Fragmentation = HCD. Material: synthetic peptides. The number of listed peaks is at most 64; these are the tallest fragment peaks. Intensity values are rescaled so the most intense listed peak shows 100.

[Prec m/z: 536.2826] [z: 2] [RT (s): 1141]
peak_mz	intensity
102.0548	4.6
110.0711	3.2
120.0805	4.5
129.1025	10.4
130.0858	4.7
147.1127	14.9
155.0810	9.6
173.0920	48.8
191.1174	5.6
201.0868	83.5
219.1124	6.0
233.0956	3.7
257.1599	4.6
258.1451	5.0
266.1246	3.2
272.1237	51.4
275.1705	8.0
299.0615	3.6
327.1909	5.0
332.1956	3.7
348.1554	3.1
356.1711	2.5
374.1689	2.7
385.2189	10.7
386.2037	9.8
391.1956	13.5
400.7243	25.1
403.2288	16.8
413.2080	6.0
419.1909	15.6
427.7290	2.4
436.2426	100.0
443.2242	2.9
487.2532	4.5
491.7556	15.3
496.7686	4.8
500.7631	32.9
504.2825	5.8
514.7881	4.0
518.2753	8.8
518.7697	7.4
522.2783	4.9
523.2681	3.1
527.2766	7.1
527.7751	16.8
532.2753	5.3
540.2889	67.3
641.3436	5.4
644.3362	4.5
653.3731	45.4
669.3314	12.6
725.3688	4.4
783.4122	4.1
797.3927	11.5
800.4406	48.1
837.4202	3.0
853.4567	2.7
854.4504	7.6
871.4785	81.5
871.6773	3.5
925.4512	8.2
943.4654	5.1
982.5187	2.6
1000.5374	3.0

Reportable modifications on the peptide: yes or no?
Modifications to report: none.

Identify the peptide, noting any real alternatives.
AEAFLHQQK [0.99]

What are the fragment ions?
m/z 102.0548: imm(E)
m/z 110.0711: imm(H)
m/z 120.0805: imm(F)
m/z 129.1025: y1-H2O
m/z 130.0858: y1-NH3
m/z 147.1127: y1
m/z 173.0920: a2
m/z 191.1174: internal AF-CO
m/z 201.0868: b2
m/z 219.1124: internal AF
m/z 257.1599: y2-H2O
m/z 258.1451: y2-NH3
m/z 266.1246: internal HQ
m/z 272.1237: b3
m/z 275.1705: y2
m/z 327.1909: y5 2+
m/z 332.1956: internal AFL
m/z 348.1554: internal EAF
m/z 385.2189: y3-H2O
m/z 386.2037: y3-NH3
m/z 391.1956: a4
m/z 400.7243: y6 2+
m/z 403.2288: y3
m/z 419.1909: b4
m/z 427.7290: y7-NH3 2+
m/z 436.2426: y7 2+
m/z 491.7556: y8-H2O 2+
m/z 500.7631: y8 2+
m/z 504.2825: a5
m/z 522.2783: y4-H2O
m/z 527.2766: prec-H2O 2+
m/z 532.2753: b5
m/z 540.2889: y4
m/z 641.3436: a6
m/z 653.3731: y5
m/z 669.3314: b6
m/z 783.4122: y6-NH3
m/z 797.3927: b7
m/z 800.4406: y6
m/z 854.4504: y7-NH3
m/z 871.4785: y7
m/z 925.4512: b8
m/z 982.5187: y8-H2O

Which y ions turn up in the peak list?
y1, y2, y3, y4, y5, y6, y7 and y8.

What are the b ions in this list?
b2, b3, b4, b5, b6, b7 and b8.

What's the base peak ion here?
m/z 436.2426 corresponds to y7 2+, i.e. the last 7 residues (AFLHQQK), charge 2+.

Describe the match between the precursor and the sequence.
The calculated value is m/z 536.2827, and the resulting error is -0.2 ppm.